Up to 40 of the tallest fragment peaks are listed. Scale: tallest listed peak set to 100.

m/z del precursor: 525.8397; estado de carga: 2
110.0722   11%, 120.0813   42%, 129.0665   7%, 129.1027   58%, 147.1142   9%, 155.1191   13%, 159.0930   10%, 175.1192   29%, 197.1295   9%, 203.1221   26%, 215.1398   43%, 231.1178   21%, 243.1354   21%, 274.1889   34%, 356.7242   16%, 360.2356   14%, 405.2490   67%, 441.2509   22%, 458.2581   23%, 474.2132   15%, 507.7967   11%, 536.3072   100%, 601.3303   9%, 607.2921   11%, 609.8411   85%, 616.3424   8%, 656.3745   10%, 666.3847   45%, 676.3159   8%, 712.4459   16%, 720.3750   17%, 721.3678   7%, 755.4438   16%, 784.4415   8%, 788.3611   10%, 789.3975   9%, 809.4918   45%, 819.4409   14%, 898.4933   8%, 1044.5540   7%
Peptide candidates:
1) KIPPLIDVR (firm, 98%)
Modifications: none
Formula: C49H87N13O12
Explained intensity: 33%
Bonds covered: 4 of 8
Source protein: Predicted nucleotide-binding protein, sugar kinase/HSP70/actin superfamily (SAMN02745219_03172, A0A1M6LKH4)
Location: 105-113
Observed mass: 1049.665 Da
Residues the ladder does not order: K1-I2, P4-D7
Marked peaks: {"175.1192": "y1", "274.1889": "y2", "712.4459": "y6", "356.7242": "y6^2", "809.4918": "y7", "405.2490": "y7^2", "536.3072": "PPLID internal"}

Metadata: Sample source (organism): Desulfofundulus sp. TPOSR. The sample: strain: TPOSR (DSM 110707); genome: GCF_011393055.1; material: cells; treatment: lactate (20 mM) as electron donor; time: mid-exponential phase. The proteins underwent trypsin digestion. Measured on Orbitrap Exploris 480 (HCD).